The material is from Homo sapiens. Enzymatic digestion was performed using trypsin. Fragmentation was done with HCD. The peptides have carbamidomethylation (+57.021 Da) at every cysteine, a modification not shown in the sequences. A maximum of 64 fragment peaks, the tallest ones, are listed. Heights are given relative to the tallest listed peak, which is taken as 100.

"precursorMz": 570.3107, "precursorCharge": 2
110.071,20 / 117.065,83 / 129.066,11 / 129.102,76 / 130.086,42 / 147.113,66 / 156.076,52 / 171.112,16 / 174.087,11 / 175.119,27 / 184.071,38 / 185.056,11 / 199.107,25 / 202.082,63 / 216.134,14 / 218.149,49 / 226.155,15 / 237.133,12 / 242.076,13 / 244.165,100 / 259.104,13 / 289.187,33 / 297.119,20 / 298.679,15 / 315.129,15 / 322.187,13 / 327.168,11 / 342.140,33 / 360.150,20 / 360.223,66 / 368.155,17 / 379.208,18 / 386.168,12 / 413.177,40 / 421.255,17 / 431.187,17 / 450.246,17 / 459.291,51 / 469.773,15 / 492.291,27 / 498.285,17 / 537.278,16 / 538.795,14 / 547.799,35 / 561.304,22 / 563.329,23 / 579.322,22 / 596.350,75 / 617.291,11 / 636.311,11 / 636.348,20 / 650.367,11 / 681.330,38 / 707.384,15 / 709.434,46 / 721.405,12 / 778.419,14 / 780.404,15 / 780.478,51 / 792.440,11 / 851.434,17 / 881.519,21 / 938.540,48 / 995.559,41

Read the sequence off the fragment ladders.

The precursor at m/z 570.3107 with charge 2+ has a neutral mass of 1138.607 Da.

y ions in order from the C-terminus, measured from water plus a proton (19.018):
y1 147.113: +128.095 = K
y2 218.149: +71.036 = A
y3 289.187: +71.038 = A
y4 360.223: +71.036 = A
y5 459.291: +99.068 = V
y6 596.350: +137.059 = H
y7 709.434: +113.084 = L/I
y8 780.478: +71.044 = A
y10 938.540: +158.062 = a gap that fits A + S, or G + T (order open)
y11 995.559: +57.019 = G
End of the y ladder to MH+: 144.06 = a gap that fits G + S (order open)

Reading from the N-terminal end, the b series starts at a proton (1.007):
b2 202.082: +201.075 = a gap that fits N + S (order open)
b4 360.150: +158.068 = a gap that fits A + S, or G + T (order open)
b5 431.187: +71.037 = A
b7 681.330: +250.143 = a gap that fits H + L/I (order open)
b8 780.404: +99.074 = V
b9 851.434: +71.030 = A
Gap between the last b ion and the whole peptide (MH+, less water): 270.17 = an open gap

Sequence with mass gaps: <gap 144.06>G<gap 158.068>ALHVAAAK. Read L as L or I.

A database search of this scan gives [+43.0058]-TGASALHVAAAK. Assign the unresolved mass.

144.06 Da is [+43.0058]-T, whose residues add up to 144.053.
158.068 Da is AS, whose residues add up to 158.069.
Calculated mass 1138.609 Da; observed 1138.607 Da.

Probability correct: 99%
Annotated peaks:
ion	m/z
y1	147.113
y2	218.149
y3	289.187
y4	360.223
y5	459.291
y6	596.350
y6++	298.679
y7	709.434
y8	780.478
y10	938.540
y10++	469.773
y11	995.559
y11++	498.285
b2	202.082
b4	360.150
b5	431.187
b7	681.330
b8	780.404
b9	851.434
y1-H2O	129.102
y1-NH3	130.086
y6-NH3	579.322
b2-H2O	184.071
b4-H2O	342.140
b5-H2O	413.177
a1	117.065
a2	174.087
p-H2O++	561.304
int GA	129.066
int VA	171.112
int HV	237.133
int ALH	322.187
int HVAA	379.208
int ALHV	421.255
imm. H	110.071